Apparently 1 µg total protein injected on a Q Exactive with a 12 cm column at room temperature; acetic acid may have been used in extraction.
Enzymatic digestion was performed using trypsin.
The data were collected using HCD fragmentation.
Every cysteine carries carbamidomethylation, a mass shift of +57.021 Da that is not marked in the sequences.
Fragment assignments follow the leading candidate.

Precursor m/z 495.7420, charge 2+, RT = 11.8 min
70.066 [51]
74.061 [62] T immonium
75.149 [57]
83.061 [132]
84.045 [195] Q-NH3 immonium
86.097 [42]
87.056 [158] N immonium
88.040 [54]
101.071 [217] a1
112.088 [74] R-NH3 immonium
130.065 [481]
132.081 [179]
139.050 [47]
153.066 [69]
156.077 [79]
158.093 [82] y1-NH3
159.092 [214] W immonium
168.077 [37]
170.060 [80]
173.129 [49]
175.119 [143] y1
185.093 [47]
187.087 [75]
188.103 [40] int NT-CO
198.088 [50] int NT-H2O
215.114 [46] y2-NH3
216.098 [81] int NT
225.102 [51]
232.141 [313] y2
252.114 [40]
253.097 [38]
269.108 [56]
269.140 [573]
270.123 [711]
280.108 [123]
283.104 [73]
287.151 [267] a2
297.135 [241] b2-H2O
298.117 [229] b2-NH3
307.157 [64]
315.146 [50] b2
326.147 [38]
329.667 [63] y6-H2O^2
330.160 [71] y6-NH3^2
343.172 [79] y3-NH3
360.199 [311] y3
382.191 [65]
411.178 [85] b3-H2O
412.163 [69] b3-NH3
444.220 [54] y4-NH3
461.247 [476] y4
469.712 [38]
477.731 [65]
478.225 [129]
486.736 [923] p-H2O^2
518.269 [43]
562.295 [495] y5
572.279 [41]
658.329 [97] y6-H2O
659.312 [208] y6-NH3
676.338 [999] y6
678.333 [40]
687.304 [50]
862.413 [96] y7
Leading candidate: QWNTTQGR, 99%
Modified residues: none
Chemical formula: C41H63N15O14
Calculated mass: 989.4679 Da
Precursor mass error: +1.6 ppm
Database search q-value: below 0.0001